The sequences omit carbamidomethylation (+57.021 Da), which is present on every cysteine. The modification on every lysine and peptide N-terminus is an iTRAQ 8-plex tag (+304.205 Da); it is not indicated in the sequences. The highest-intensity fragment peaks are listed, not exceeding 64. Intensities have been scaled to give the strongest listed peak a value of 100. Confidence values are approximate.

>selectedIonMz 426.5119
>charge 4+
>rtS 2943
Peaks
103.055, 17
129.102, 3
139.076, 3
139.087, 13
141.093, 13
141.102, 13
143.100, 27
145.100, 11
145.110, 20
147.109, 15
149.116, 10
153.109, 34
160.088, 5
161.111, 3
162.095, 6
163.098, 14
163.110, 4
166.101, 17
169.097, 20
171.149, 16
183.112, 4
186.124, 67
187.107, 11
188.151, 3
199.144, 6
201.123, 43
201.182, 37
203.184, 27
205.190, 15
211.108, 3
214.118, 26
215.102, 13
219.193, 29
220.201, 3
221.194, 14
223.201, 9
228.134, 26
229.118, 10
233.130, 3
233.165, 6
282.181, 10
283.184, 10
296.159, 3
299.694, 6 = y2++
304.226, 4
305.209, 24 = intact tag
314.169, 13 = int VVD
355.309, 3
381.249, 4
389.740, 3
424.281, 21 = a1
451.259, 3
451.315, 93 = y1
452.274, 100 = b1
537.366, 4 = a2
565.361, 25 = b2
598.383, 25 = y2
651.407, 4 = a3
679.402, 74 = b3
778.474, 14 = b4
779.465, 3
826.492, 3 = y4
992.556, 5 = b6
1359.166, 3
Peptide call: FINVVDLFK [very strong]
PTMs: only the fixed ones
Calculated mass: 1702.0279 Da
Precursor error: -5.5 ppm
Share of listed intensity explained: 38%
Cleavages seen: 8 of 8
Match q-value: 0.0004
Protein's organism: Microcystis aeruginosa

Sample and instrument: Biological source: Microcystis aeruginosa. The sample: strain: FACHB-905; material: cells; medium: BG-11 with varied phosphorus; time: 7 days; mixed conditions: phosphorus 5.4 mg/L (2 replicates), 0.054 mg/L (3 replicates), 0 mg/L (3 replicates); fraction: SCX fraction 5. The digesting enzyme was trypsin. Instrument used: Q Exactive HF. Fragmentation used: HCD.